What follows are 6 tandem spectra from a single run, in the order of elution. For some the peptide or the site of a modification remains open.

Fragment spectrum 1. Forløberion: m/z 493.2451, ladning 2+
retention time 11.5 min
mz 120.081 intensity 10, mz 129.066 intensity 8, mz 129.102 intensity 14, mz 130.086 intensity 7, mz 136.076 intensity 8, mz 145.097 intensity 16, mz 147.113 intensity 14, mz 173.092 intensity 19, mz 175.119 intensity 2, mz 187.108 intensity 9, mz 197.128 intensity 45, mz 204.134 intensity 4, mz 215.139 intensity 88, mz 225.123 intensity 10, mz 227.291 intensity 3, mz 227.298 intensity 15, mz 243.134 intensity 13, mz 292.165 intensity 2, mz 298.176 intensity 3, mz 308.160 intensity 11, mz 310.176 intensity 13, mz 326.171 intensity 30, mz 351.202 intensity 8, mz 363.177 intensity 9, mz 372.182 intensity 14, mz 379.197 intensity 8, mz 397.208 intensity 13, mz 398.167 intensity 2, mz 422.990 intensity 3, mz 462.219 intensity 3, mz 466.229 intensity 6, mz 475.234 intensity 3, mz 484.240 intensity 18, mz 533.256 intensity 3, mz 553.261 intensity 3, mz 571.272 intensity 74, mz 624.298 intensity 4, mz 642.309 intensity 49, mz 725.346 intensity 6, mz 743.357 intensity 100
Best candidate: Q[Deamidated]ITASSSYK
Match confidence: 99%
Peaks accounted for:
mz 120.081 intensity 10 [unknown], mz 129.066 intensity 8 [unknown], mz 129.102 intensity 14 [y1-H2O], mz 130.086 intensity 7 [y1-NH3], mz 136.076 intensity 8 [immonium Y], mz 145.097 intensity 16 [internal TA-CO], mz 147.113 intensity 14 [y1], mz 173.092 intensity 19 [internal TA], mz 175.119 intensity 2 [unknown], mz 187.108 intensity 9 [unknown], mz 197.128 intensity 45 [unknown], mz 204.134 intensity 4 [unknown], mz 215.139 intensity 88 [a2], mz 225.123 intensity 10 [b2-H2O], mz 227.291 intensity 3 [unknown], mz 227.298 intensity 15 [unknown], mz 243.134 intensity 13 [b2], mz 292.165 intensity 2 [y2-H2O], mz 298.176 intensity 3 [unknown], mz 308.160 intensity 11 [unknown], mz 310.176 intensity 13 [y2], mz 326.171 intensity 30 [b3-H2O], mz 351.202 intensity 8 [unknown], mz 363.177 intensity 9 [y7-H2O 2+], mz 372.182 intensity 14 [y7 2+], mz 379.197 intensity 8 [y3-H2O], mz 397.208 intensity 13 [y3], mz 398.167 intensity 2 [unknown], mz 422.990 intensity 3 [unknown], mz 462.219 intensity 3 [unknown], mz 466.229 intensity 6 [y4-H2O], mz 475.234 intensity 3 [unknown], mz 484.240 intensity 18 [y4], mz 533.256 intensity 3 [unknown], mz 553.261 intensity 3 [y5-H2O], mz 571.272 intensity 74 [y5], mz 624.298 intensity 4 [y6-H2O], mz 642.309 intensity 49 [y6], mz 725.346 intensity 6 [y7-H2O], mz 743.357 intensity 100 [y7]

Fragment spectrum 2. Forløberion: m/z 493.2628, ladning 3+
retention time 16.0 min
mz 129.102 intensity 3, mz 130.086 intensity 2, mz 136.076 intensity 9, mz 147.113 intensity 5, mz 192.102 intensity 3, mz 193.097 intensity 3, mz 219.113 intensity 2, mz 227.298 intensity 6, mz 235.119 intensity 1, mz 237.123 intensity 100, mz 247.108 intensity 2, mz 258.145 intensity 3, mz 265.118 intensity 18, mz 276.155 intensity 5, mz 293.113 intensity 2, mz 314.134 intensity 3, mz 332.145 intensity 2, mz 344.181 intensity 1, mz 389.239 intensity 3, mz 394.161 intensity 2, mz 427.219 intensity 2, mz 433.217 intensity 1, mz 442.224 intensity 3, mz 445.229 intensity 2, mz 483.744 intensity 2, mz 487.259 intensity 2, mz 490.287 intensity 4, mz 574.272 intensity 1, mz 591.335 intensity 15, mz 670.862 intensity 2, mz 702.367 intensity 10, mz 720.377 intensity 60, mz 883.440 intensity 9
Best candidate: HPGELRN[Deamidated]GQVEIK
Match confidence: 55%
Could also be: HPGELRN[Deamidated]GQVIEK, 5%; something unlisted, 40%
The peaks leave doubt about the order of one residue pair.
Peaks accounted for for the first candidate:
mz 129.102 intensity 3 [y1-H2O], mz 130.086 intensity 2 [y1-NH3], mz 136.076 intensity 9 [unknown], mz 147.113 intensity 5 [y1], mz 192.102 intensity 3 [unknown], mz 193.097 intensity 3 [unknown], mz 219.113 intensity 2 [unknown], mz 227.298 intensity 6 [unknown], mz 235.119 intensity 1 [b2], mz 237.123 intensity 100 [unknown], mz 247.108 intensity 2 [unknown], mz 258.145 intensity 3 [unknown], mz 265.118 intensity 18 [unknown], mz 276.155 intensity 5 [unknown], mz 293.113 intensity 2 [unknown], mz 314.134 intensity 3 [unknown], mz 332.145 intensity 2 [unknown], mz 344.181 intensity 1 [unknown], mz 389.239 intensity 3 [y3], mz 394.161 intensity 2 [unknown], mz 427.219 intensity 2 [unknown], mz 433.217 intensity 1 [unknown], mz 442.224 intensity 3 [unknown], mz 445.229 intensity 2 [unknown], mz 483.744 intensity 2 [unknown], mz 487.259 intensity 2 [parent-H2O 3+], mz 490.287 intensity 4 [unknown], mz 574.272 intensity 1 [unknown], mz 591.335 intensity 15 [unknown], mz 670.862 intensity 2 [y12 2+], mz 702.367 intensity 10 [unknown], mz 720.377 intensity 60 [unknown], mz 883.440 intensity 9 [unknown]

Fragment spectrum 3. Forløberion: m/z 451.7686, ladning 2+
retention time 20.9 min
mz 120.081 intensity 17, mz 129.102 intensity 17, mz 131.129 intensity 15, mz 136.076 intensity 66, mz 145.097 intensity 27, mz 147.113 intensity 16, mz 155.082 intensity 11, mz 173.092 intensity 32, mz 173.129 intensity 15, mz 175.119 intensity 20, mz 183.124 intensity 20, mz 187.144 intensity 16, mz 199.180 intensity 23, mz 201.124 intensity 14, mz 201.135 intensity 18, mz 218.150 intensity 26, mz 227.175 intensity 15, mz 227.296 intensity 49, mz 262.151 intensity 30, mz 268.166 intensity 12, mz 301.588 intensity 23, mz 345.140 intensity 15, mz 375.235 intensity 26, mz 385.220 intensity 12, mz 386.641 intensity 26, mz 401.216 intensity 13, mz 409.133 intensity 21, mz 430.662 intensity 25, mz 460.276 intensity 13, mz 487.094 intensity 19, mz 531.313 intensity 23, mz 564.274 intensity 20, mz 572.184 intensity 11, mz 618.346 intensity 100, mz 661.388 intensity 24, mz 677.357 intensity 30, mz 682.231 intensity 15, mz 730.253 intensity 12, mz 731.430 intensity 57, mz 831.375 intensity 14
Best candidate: AGIAASITAK
Match confidence: 70%
Could also be: something unlisted, 30%
Peaks accounted for:
mz 120.081 intensity 17 [unknown], mz 129.102 intensity 17 [y1-H2O], mz 131.129 intensity 15 [unknown], mz 136.076 intensity 66 [unknown], mz 145.097 intensity 27 [unknown], mz 147.113 intensity 16 [y1], mz 155.082 intensity 11 [unknown], mz 173.092 intensity 32 [unknown], mz 173.129 intensity 15 [unknown], mz 175.119 intensity 20 [unknown], mz 183.124 intensity 20 [unknown], mz 187.144 intensity 16 [unknown], mz 199.180 intensity 23 [unknown], mz 201.124 intensity 14 [y2-NH3], mz 201.135 intensity 18 [unknown], mz 218.150 intensity 26 [y2], mz 227.175 intensity 15 [unknown], mz 227.296 intensity 49 [unknown], mz 262.151 intensity 30 [unknown], mz 268.166 intensity 12 [unknown], mz 301.588 intensity 23 [unknown], mz 345.140 intensity 15 [unknown], mz 375.235 intensity 26 [unknown], mz 385.220 intensity 12 [unknown], mz 386.641 intensity 26 [unknown], mz 401.216 intensity 13 [unknown], mz 409.133 intensity 21 [unknown], mz 430.662 intensity 25 [unknown], mz 460.276 intensity 13 [unknown], mz 487.094 intensity 19 [unknown], mz 531.313 intensity 23 [unknown], mz 564.274 intensity 20 [unknown], mz 572.184 intensity 11 [unknown], mz 618.346 intensity 100 [unknown], mz 661.388 intensity 24 [y7], mz 677.357 intensity 30 [unknown], mz 682.231 intensity 15 [unknown], mz 730.253 intensity 12 [unknown], mz 731.430 intensity 57 [unknown], mz 831.375 intensity 14 [unknown]

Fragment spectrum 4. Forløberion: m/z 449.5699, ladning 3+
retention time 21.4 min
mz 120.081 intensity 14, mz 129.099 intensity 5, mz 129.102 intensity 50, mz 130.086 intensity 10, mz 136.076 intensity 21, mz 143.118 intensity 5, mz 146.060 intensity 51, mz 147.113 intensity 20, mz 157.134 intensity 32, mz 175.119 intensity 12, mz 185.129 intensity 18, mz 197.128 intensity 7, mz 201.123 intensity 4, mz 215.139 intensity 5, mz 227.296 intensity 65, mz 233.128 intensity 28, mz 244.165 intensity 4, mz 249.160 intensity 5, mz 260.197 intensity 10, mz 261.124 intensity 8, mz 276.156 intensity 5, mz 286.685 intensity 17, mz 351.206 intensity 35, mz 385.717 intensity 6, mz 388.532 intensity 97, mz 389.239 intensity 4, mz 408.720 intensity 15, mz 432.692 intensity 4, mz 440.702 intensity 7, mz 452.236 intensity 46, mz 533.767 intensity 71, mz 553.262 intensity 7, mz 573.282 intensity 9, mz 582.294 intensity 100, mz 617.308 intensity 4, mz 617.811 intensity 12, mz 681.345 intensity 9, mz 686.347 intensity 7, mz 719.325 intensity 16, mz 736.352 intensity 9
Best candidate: IKDSYDLHDLK
Match confidence: 80%
Could also be: something unlisted, 20%
Peaks accounted for:
mz 120.081 intensity 14 [unknown], mz 129.099 intensity 5 [unknown], mz 129.102 intensity 50 [y1-H2O], mz 130.086 intensity 10 [y1-NH3], mz 136.076 intensity 21 [immonium Y], mz 143.118 intensity 5 [unknown], mz 146.060 intensity 51 [unknown], mz 147.113 intensity 20 [y1], mz 157.134 intensity 32 [unknown], mz 175.119 intensity 12 [unknown], mz 185.129 intensity 18 [unknown], mz 197.128 intensity 7 [unknown], mz 201.123 intensity 4 [unknown], mz 215.139 intensity 5 [unknown], mz 227.296 intensity 65 [unknown], mz 233.128 intensity 28 [unknown], mz 244.165 intensity 4 [unknown], mz 249.160 intensity 5 [unknown], mz 260.197 intensity 10 [y2], mz 261.124 intensity 8 [unknown], mz 276.156 intensity 5 [unknown], mz 286.685 intensity 17 [unknown], mz 351.206 intensity 35 [unknown], mz 385.717 intensity 6 [unknown], mz 388.532 intensity 97 [unknown], mz 389.239 intensity 4 [unknown], mz 408.720 intensity 15 [unknown], mz 432.692 intensity 4 [unknown], mz 440.702 intensity 7 [unknown], mz 452.236 intensity 46 [y7 2+], mz 533.767 intensity 71 [unknown], mz 553.262 intensity 7 [y9 2+], mz 573.282 intensity 9 [unknown], mz 582.294 intensity 100 [unknown], mz 617.308 intensity 4 [y10 2+], mz 617.811 intensity 12 [unknown], mz 681.345 intensity 9 [unknown], mz 686.347 intensity 7 [unknown], mz 719.325 intensity 16 [unknown], mz 736.352 intensity 9 [unknown]

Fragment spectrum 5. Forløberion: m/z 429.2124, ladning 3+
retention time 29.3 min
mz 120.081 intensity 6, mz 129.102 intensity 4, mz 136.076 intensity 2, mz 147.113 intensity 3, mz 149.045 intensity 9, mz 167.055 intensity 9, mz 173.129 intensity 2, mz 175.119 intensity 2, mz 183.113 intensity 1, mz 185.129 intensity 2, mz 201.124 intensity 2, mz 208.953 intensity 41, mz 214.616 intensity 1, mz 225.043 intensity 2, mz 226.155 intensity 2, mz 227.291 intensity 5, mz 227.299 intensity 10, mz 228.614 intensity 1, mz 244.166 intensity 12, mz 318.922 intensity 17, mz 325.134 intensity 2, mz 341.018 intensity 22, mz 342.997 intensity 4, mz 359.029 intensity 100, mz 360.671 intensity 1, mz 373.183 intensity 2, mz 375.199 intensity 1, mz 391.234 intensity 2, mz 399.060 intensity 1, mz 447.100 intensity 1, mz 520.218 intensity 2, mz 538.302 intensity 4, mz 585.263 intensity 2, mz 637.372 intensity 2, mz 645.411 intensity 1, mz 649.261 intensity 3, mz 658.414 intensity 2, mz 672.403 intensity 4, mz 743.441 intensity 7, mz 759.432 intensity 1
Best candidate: TRN[Deamidated]M[Oxidation]EVFFPK
Match confidence: 90%
Peaks accounted for:
mz 120.081 intensity 6 [immonium F], mz 129.102 intensity 4 [y1-H2O], mz 136.076 intensity 2 [unknown], mz 147.113 intensity 3 [y1], mz 149.045 intensity 9 [unknown], mz 167.055 intensity 9 [unknown], mz 173.129 intensity 2 [unknown], mz 175.119 intensity 2 [unknown], mz 183.113 intensity 1 [unknown], mz 185.129 intensity 2 [unknown], mz 201.124 intensity 2 [unknown], mz 208.953 intensity 41 [unknown], mz 214.616 intensity 1 [unknown], mz 225.043 intensity 2 [unknown], mz 226.155 intensity 2 [y2-H2O], mz 227.291 intensity 5 [unknown], mz 227.299 intensity 10 [unknown], mz 228.614 intensity 1 [unknown], mz 244.166 intensity 12 [y2], mz 318.922 intensity 17 [unknown], mz 325.134 intensity 2 [b5 2+], mz 341.018 intensity 22 [unknown], mz 342.997 intensity 4 [unknown], mz 359.029 intensity 100 [unknown], mz 360.671 intensity 1 [unknown], mz 373.183 intensity 2 [b3], mz 375.199 intensity 1 [y6-NH3 2+], mz 391.234 intensity 2 [y3], mz 399.060 intensity 1 [unknown], mz 447.100 intensity 1 [unknown], mz 520.218 intensity 2 [b4], mz 538.302 intensity 4 [y4], mz 585.263 intensity 2 [b5-CH4SO], mz 637.372 intensity 2 [y5], mz 645.411 intensity 1 [unknown], mz 649.261 intensity 3 [b5], mz 658.414 intensity 2 [unknown], mz 672.403 intensity 4 [unknown], mz 743.441 intensity 7 [unknown], mz 759.432 intensity 1 [unknown]

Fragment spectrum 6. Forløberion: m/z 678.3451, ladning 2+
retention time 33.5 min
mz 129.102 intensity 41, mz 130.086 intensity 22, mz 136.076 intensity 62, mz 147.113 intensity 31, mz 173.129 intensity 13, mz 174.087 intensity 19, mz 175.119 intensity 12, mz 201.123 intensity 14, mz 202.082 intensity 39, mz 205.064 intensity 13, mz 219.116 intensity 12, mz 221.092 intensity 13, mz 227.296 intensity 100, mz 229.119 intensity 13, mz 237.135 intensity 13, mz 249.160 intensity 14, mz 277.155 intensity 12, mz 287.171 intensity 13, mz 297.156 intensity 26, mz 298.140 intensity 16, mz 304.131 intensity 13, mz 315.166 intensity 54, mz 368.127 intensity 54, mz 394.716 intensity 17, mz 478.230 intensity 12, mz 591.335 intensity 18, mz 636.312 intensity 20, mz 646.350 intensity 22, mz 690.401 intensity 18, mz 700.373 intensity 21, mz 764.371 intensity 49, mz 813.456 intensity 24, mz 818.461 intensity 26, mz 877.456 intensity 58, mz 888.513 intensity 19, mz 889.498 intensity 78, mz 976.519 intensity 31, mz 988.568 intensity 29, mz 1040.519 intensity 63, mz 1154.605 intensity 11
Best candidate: YGM[Oxidation]VAQVTQ[Deamidated]TLK
Match confidence: 90%
Peaks accounted for:
mz 129.102 intensity 41 [y1-H2O], mz 130.086 intensity 22 [y1-NH3], mz 136.076 intensity 62 [immonium Y], mz 147.113 intensity 31 [y1], mz 173.129 intensity 13 [unknown], mz 174.087 intensity 19 [unknown], mz 175.119 intensity 12 [unknown], mz 201.123 intensity 14 [unknown], mz 202.082 intensity 39 [unknown], mz 205.064 intensity 13 [unknown], mz 219.116 intensity 12 [unknown], mz 221.092 intensity 13 [b2], mz 227.296 intensity 100 [unknown], mz 229.119 intensity 13 [unknown], mz 237.135 intensity 13 [unknown], mz 249.160 intensity 14 [unknown], mz 277.155 intensity 12 [unknown], mz 287.171 intensity 13 [unknown], mz 297.156 intensity 26 [unknown], mz 298.140 intensity 16 [unknown], mz 304.131 intensity 13 [b3-CH4SO], mz 315.166 intensity 54 [unknown], mz 368.127 intensity 54 [b3], mz 394.716 intensity 17 [unknown], mz 478.230 intensity 12 [unknown], mz 591.335 intensity 18 [y5], mz 636.312 intensity 20 [unknown], mz 646.350 intensity 22 [parent-CH4SO 2+], mz 690.401 intensity 18 [y6], mz 700.373 intensity 21 [unknown], mz 764.371 intensity 49 [unknown], mz 813.456 intensity 24 [unknown], mz 818.461 intensity 26 [y7], mz 877.456 intensity 58 [unknown], mz 888.513 intensity 19 [unknown], mz 889.498 intensity 78 [y8], mz 976.519 intensity 31 [unknown], mz 988.568 intensity 29 [y9], mz 1040.519 intensity 63 [unknown], mz 1154.605 intensity 11 [unknown]

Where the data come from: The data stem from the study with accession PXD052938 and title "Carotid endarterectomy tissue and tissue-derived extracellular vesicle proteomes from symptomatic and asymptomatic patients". The sample was sourced from Homo sapiens. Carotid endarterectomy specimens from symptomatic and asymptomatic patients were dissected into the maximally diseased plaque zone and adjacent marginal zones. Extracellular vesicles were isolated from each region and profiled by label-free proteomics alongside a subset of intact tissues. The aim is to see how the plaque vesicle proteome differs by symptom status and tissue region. Protein cleavage by trypsin. The mass spectrometer used was Orbitrap Exploris 480, with HCD as the fragmentation method.